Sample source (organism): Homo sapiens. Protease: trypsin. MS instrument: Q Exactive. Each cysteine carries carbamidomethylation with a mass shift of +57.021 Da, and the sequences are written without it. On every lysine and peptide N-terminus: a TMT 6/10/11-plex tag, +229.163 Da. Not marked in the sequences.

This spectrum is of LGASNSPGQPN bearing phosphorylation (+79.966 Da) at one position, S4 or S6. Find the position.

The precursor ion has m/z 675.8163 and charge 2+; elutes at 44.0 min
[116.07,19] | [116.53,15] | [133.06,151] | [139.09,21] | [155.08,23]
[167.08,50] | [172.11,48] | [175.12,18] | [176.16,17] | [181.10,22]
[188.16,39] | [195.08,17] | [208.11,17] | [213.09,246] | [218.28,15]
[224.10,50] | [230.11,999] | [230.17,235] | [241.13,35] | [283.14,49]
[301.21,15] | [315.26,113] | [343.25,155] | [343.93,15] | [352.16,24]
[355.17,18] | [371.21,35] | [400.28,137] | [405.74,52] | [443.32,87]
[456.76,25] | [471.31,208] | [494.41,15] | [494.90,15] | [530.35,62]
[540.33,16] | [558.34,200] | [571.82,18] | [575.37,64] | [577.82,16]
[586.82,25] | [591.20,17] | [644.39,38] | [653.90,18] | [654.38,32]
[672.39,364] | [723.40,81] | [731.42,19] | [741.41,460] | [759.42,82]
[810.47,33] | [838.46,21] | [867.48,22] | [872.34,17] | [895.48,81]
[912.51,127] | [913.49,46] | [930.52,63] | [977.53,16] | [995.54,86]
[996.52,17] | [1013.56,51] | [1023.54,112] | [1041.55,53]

The modification is placed on S6, which gives LGASNS(ph)PGQPN. Ion evidence (b4 at 558.34 and b5 at 672.39) fits S6, not S4.

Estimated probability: 99%
Fragment ions: 133.06 (y1), 230.11 (y2), 343.25 (b1), 400.28 (b2), 471.31 (b3), 558.34 (b4), 672.39 (b5), 213.09 (y2-17), 540.33 (b4-18), 654.38 (b5-18), 741.41 (b6-98), 838.46 (b7-98), 895.48 (b8-98), 1023.54 (b9-98), 315.26 (a1), 443.32 (a3), 530.35 (a4), 644.39 (a5), 155.08 (internal-PG), 283.14 (internal-PGQ), 230.17 (cleaved tag)